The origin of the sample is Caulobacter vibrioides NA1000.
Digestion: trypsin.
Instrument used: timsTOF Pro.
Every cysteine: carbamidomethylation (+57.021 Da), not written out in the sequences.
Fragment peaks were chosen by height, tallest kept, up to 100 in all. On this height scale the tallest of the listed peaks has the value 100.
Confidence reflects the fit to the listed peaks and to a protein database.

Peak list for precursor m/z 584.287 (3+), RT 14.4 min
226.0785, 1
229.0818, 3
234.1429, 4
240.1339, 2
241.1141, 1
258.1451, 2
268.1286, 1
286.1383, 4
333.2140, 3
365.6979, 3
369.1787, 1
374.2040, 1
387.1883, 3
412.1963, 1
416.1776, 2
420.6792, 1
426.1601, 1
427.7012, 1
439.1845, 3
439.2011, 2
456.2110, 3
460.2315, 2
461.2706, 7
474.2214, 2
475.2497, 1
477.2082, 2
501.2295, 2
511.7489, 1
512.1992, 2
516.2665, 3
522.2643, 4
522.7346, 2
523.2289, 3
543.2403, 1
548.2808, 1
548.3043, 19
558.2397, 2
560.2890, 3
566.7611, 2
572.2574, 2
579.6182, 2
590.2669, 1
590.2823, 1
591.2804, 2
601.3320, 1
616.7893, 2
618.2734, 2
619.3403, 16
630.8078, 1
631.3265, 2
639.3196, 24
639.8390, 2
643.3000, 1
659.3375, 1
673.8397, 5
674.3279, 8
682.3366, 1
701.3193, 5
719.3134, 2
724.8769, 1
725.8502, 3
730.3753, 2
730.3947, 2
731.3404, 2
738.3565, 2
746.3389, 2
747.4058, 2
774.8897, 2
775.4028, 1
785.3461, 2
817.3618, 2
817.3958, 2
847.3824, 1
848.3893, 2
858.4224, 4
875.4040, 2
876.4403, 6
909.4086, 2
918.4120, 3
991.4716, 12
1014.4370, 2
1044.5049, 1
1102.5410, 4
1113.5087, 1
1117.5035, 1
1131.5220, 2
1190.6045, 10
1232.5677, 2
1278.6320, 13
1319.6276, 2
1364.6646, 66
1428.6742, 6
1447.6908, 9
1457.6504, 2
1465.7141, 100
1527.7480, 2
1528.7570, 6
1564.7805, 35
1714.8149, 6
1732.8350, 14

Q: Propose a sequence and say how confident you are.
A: GEVTSSAKDEQASGAVSK
Confidence in the match: secure

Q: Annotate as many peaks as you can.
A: y2 (234.1429) | a3 (258.1451) | b3-H2O (268.1286) | b3 (286.1383) | y3 (333.2140) | b4-H2O (369.1787) | y8^2+ (374.2040) | b4 (387.1883) | int EQAS (416.1776) | b5-H2O (456.2110) | y5 (461.2706) | b5 (474.2214) | int KDEQ (501.2295) | y16^3+ (522.2643) | b6-H2O (543.2403) | y6 (548.3043) | b11-NH3^2+ (558.2397) | y11^2+ (560.2890) | b11^2+ (566.7611) | y7-H2O (601.3320) | y7 (619.3403) | y13-NH3^2+ (630.8078) | y13^2+ (639.3196) | y14-H2O^2+ (673.8397) | y14-NH3^2+ (674.3279) | b15-NH3^2+ (701.3193) | y8-NH3 (730.3753) | y8 (747.4058) | y9-H2O (858.4224) | b9 (875.4040) | y9 (876.4403) | y10 (991.4716) | y11-NH3 (1102.5410) | y12 (1190.6045) | y14 (1364.6646) | y15-H2O (1447.6908) | y15 (1465.7141) | y16 (1564.7805)